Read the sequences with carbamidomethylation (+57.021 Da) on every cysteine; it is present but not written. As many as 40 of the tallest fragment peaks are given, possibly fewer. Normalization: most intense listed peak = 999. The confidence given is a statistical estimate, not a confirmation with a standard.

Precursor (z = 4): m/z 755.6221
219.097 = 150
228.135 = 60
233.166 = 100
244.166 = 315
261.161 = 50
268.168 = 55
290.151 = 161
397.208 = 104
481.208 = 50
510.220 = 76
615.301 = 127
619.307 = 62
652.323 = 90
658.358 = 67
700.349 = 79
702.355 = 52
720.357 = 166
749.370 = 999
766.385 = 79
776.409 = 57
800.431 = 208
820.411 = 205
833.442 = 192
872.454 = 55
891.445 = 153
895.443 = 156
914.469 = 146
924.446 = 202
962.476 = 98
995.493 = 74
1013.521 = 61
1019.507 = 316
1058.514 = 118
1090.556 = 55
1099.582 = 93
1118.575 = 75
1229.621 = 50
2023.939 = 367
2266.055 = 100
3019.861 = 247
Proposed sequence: AAFLSAEGTANDHDLGLFAVGAAAPGPEHGR (fairly high)
Modifications: none; Cleavages seen: 9 of 30; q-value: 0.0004; Protein: Catechol-2,3-dioxygenase (catE, A0ABY3Z6Y3); Protein's organism: Streptomyces rimosus; Order not fixed by the main ion series: A1-F3, L4-F18, G26-R31
Identified fragments: 228.14: int. AVG, 290.15: b3, 397.21: y13(3+), 481.21: int. DHDL, 652.32: y6, 749.37: y7, 820.41: y8, 891.45: y9, 962.48: y10, 1019.51: y11, 1118.58: y12

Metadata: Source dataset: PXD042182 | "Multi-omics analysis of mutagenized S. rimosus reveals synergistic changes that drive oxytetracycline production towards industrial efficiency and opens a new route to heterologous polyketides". The sample was obtained from Streptomyces rimosus subsp. rimosus. The peptides result from digestion with trypsin. MS/MS acquired on Q Exactive HF. These are deconvoluted peaks, so an ion of higher charge, the precursor included, can appear at its 1+ m/z.